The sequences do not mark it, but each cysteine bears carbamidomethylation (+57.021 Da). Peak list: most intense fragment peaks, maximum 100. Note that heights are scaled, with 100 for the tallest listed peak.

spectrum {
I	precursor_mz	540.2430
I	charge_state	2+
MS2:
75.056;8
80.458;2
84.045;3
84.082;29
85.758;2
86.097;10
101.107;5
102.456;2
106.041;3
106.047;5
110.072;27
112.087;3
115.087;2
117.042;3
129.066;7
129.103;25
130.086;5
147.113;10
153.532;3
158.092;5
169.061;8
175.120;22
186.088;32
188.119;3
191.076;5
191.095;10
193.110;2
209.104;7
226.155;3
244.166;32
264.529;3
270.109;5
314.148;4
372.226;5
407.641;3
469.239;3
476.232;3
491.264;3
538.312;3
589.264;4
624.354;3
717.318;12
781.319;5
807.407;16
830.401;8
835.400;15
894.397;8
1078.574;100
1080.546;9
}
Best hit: GQIQSM[Oxidation]EDR, 90%
Modified residues: oxidation on M6 | Precursor error: +0.1 ppm | Precursor neutral mass: 1078.471 Da
Peak identities:
mz,ion
84.045,E-H2O immonium
86.097,L/I immonium
112.087,R-NH3 immonium
158.092,a2
169.061,b2-NH3
175.120,y1
186.088,b2
717.318,y6-CH4SO
781.319,y6
830.401,y7-CH4SO
894.397,y7

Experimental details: This one is from Streptomyces rimosus subsp. rimosus. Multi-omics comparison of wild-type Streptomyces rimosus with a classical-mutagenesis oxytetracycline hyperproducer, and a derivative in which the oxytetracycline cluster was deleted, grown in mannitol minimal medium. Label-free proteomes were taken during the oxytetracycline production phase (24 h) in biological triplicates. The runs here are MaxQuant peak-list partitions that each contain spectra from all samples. Sample conditions: material: cells. Enzymatic digestion was performed using trypsin. Acquisition was done on Q Exactive HF. Fragment peaks have been charge-reduced to 1+ wherever their charge could be determined.